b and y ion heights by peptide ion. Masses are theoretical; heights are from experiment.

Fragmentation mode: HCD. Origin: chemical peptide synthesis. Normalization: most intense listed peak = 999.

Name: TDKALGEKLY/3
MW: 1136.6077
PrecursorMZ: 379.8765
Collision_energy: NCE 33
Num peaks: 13
182.081 999 y1+
217.082 226 b2+
295.165 476 y2+
345.177 214 b3+
416.214 939 b4+
423.260 666 y3+
461.274 59 y8++
518.787 48 y9++
529.298 107 b5+
552.303 119 y4+
609.324 452 y5+
722.408 178 y6+
793.445 262 y7+

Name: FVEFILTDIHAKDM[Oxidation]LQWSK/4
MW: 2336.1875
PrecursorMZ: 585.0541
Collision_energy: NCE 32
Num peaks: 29
147.113 100 y1+
234.145 110 y2+
247.144 410 b2+
376.187 130 b3+
420.224 180 y3+
420.545 30 y10+++
458.240 80 y11+++
496.582 40 y12+++
523.255 40 b4+
530.264 70 y13+++
548.283 50 y4+
561.784 70 y9++
567.959 150 y14+++
630.314 290 y10++
636.339 30 b5+
661.367 40 y5+
686.856 260 y11++
744.369 230 y12++
794.893 839 y13++
808.402 70 y6+
851.435 999 y14++
907.977 380 y15++
923.429 60 y7+
981.511 80 y16++
1046.033 20 y17++
1051.524 90 y8+
1052.532 30 b17++
1122.561 110 y9+
1259.620 60 y10+

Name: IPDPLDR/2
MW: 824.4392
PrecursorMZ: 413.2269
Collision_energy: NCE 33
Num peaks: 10
175.119 110 y1+
211.144 30 b2+
250.645 140 y4++
290.146 20 y2+
326.171 30 b3+
356.685 200 y6++
403.230 40 y3+
500.283 999 y4+
615.310 150 y5+
712.362 150 y6+

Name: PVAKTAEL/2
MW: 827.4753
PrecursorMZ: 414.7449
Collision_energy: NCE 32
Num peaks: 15
132.102 629 y1+
197.128 789 b2+
261.145 130 y2+
268.166 290 b3+
284.676 50 b6++
332.182 30 y3+
349.198 100 b7++
396.261 120 b4+
433.229 120 y4+
497.308 100 b5+
561.324 280 y5+
568.345 90 b6+
632.361 999 y6+
697.388 150 b7+
731.430 420 y7+

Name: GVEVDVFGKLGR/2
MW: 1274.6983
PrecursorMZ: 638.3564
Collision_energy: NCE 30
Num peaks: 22
157.097 490 b2+
175.119 40 y1+
232.140 110 y2+
286.140 709 b3+
339.208 50 y6++
345.224 120 y3+
385.208 130 b4+
388.742 60 y7++
446.256 150 y8++
495.790 500 y9++
500.235 240 b5+
530.341 480 y5+
551.301 260 b11++
560.311 619 y10++
599.304 120 b6+
609.846 80 y11++
677.409 839 y6+
746.372 60 b7+
776.478 400 y7+
891.505 999 y8+
990.573 450 y9+
1119.616 290 y10+

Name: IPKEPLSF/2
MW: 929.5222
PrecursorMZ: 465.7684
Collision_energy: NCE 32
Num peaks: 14
166.086 719 y1+
211.144 80 b2+
253.118 999 y2+
339.713 30 b6++
366.202 40 y3+
409.226 220 y7++
463.255 250 y4+
468.282 120 b4+
565.334 200 b5+
592.298 50 y5+
678.419 90 b6+
720.393 70 y6+
765.451 50 b7+
817.445 400 y7+

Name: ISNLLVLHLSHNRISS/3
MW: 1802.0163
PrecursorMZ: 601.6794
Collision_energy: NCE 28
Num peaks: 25
106.050 20 y1+
193.082 10 y2+
201.123 210 b2+
315.166 210 b3+
357.188 10 y6++
428.250 120 b4+
457.246 20 y8++
525.776 120 y9++
541.334 20 b5+
576.310 20 y5+
582.318 190 y10++
631.852 330 y11++
640.403 20 b6+
688.394 609 y12++
713.369 50 y6+
744.936 220 y13++
749.436 30 b13++
800.401 120 y7+
801.957 639 y14++
845.473 999 y15++
890.546 20 b8+
913.485 70 y8+
1050.544 60 y9+
1163.628 40 y10+
1262.696 20 y11+

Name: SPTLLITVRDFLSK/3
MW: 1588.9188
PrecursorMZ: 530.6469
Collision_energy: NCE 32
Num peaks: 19
147.113 240 y1+
185.092 430 b2+
234.145 410 y2+
286.140 130 b3+
347.229 60 y3+
399.224 70 b4+
483.274 140 y8++
494.297 160 y4+
512.308 50 b5+
539.816 470 y9++
596.358 869 y10++
652.900 719 y11++
703.424 999 y12++
751.951 100 y13++
765.425 30 y6+
864.494 70 y7+
965.541 350 y8+
1078.625 220 y9+
1191.710 130 y10+